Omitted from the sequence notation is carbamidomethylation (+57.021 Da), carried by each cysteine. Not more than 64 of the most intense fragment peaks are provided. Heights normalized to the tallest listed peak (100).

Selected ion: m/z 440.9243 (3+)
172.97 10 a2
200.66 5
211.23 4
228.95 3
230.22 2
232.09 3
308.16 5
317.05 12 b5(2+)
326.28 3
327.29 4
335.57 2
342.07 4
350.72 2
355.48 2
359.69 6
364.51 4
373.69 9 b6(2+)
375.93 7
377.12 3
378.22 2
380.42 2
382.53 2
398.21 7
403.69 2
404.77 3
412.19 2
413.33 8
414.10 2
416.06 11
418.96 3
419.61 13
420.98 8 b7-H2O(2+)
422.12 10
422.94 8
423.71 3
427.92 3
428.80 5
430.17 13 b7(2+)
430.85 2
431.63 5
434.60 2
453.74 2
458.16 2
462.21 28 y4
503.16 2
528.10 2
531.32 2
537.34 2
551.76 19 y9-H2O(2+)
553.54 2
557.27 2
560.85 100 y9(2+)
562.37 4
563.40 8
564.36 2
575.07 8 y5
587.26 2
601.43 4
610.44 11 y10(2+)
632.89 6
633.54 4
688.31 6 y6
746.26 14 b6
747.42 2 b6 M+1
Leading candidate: TVREM[+15.9949]LLTLTK
Chance of being right: 99%
Also possible: none
PTMs: oxidation on M5; Molecular formula: C57H105N15O18S; Calculated monoisotopic mass: 1319.7483 Da; Error: +2.1 ppm; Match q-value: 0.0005; Species: Trichococcus patagoniensis; Order not fixed by the main ion series: R3-M5, T8-K11

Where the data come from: Taxon: Trichococcus patagoniensis. The sample: strain: DSM 18806T; material: cells; treatment: growth at 30 °C; extract: French press lysate, in-gel tryptic digest; fraction: gel slice c. Proteolysis: trypsin. Spectra were acquired by CID fragmentation; the instrument was LTQ Orbitrap. Fragment masses are of low resolution, good to about 0.5 m/z.